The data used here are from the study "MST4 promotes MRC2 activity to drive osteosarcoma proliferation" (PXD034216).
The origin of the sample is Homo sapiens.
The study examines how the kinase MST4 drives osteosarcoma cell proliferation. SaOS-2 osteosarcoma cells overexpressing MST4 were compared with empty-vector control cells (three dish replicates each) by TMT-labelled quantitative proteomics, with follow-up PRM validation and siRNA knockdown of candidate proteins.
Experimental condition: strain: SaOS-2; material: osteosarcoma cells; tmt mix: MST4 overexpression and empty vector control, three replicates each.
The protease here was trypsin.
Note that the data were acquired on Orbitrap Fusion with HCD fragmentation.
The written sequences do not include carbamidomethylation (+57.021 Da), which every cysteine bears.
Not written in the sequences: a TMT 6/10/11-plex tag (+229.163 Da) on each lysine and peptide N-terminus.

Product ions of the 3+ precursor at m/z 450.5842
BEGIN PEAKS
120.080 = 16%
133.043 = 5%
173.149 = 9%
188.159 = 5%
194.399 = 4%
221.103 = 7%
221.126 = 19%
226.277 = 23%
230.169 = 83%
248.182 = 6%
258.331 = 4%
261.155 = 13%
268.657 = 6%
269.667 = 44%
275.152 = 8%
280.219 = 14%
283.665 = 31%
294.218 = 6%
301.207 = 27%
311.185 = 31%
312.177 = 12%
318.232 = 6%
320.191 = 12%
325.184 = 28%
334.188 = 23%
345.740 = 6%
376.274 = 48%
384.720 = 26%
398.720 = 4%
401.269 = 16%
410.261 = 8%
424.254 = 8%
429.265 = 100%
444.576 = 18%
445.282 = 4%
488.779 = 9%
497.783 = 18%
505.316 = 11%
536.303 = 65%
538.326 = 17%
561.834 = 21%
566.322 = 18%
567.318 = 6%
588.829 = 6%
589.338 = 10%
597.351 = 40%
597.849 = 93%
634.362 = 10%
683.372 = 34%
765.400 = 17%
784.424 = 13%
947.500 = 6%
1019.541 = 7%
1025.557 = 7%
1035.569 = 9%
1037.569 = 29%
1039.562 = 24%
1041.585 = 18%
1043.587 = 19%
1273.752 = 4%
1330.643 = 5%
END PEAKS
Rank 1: AQHTFCK
Confidence: almost certain
Modifications: only the fixed ones
Chemical formula: C54[13C]8H98N14[15N]2O15S
Error: -1.5 ppm
Protein match: Centromere protein V (CENPV, Q7Z7K6)
Taxon: Homo sapiens
Neutral mass: 1348.731 Da
Peak annotations:
120.080 immonium F
133.043 immonium C(cam)
230.169 intact tag
268.657 y2(2+)
275.152 b3-17(2+)
283.665 b3(2+)
301.207 b1
325.184 b4-18(2+)
334.188 b4(2+)
376.274 y1
398.720 b5-18(2+)
401.269 a2
429.265 b2
444.576 precursor-18(3+)
536.303 y2
538.326 a3
566.322 b3
683.372 y3
784.424 y4